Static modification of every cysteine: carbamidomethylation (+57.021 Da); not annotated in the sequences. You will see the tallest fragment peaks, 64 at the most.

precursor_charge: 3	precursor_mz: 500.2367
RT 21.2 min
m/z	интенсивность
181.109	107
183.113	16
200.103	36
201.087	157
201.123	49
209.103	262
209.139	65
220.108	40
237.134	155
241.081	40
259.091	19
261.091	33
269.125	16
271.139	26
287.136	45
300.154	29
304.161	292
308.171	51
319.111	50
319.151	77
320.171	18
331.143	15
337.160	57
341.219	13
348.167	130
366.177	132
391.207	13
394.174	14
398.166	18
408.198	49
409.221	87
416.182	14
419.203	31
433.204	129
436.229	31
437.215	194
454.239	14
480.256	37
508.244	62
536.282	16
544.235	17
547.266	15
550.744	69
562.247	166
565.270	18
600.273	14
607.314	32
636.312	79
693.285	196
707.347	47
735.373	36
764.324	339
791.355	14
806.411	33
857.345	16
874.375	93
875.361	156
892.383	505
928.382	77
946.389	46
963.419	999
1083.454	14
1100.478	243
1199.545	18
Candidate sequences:
1. VAEVHAQAMEEER (almost certain)
PTMs: none | Formula: C61H99N19O23S | Monoisotopic mass: 1497.6882 Da | Bonds covered: 9 of 12 | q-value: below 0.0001 | Source protein: Trichohyalin-plectin-homology domain-containing protein (LMXM_36_4910, E9ATS5) | Residues: 160-172 | Neutral mass: 1497.688 Da | Stretches of unproven order: V1-E3, E12-R13
Annotation:
mz,ion
963.419,y8
892.383,y7
764.324,y6
304.161,y2
209.103,internal HA
1100.478,y9
693.285,y5
437.215,internal AEVH
562.247,y4
201.087,internal AE
875.361,y7-NH3
237.134,internal VH
366.177,internal EVH
348.167,internal EVH-H2O
433.204,y3
181.109,internal HA-CO
874.375,y7-H2O
550.744,y9²⁺
209.139,internal VH-CO
337.160,internal HAQ
308.171,internal VHA
408.198,internal HAQA
946.389,y8-NH3
287.136,y2-NH3
241.081,internal EE-H2O
735.373,b7
200.103,internal AQ
806.411,b8
261.091,internal ME
607.314,b6
436.229,internal VHAQ
300.154,b3
271.139,internal AQA
259.091,internal EE
1199.545,y10
544.235,y4-H2O
536.282,b5
331.143,internal QAM
1083.454,y9-NH3
600.273,y10²⁺
416.182,y3-NH3

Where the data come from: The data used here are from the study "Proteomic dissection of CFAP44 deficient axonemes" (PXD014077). The sample is from Leishmania mexicana MHOM/GT/2001/U1103. The sample: strain: MHOM/GT/2001/U1103 Cas9 T7; material: flagellar skeletons (axonemes) of promastigotes; genotype: parental (Cas9 T7); extract: detergent- and salt-insoluble flagellar skeleton fraction. Digestion was done with trypsin. These are HCD spectra acquired on Q Exactive.